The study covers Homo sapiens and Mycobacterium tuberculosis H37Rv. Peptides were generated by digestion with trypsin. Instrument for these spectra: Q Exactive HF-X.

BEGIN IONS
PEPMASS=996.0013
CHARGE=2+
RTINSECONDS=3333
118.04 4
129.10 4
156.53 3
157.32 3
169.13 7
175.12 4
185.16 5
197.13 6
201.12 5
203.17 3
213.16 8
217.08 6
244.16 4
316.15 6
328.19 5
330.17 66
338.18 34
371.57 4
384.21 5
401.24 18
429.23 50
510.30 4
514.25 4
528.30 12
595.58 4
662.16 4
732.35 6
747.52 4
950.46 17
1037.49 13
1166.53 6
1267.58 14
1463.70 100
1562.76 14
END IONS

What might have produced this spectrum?
1. TDLVVPVTESPELSADYR (99%)

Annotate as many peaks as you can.
175.12 y1 +R | 338.18 y2 +Y | 950.46 y8 | 1037.49 y9 +S | 1166.53 y10 +E | 1267.58 y11 +T | 1463.70 y13 +PV | 732.35 y13++ | 1562.76 y14 +V | 217.08 b2 +TD | 330.17 b3 +L | 429.23 b4 +V | 528.30 b5 +V | 510.30 b5-H2O | 401.24 a4 | 169.13 int. VP-CO | 185.16 int. LV-CO | 197.13 int. VP | 201.12 int. VT | 213.16 int. LV | 328.19 int. DLV | 514.25 int. PVTES

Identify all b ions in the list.
b2, b3, b4 and b5.

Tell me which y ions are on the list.
y1, y2, y8, y9, y10, y11, y13 and y14.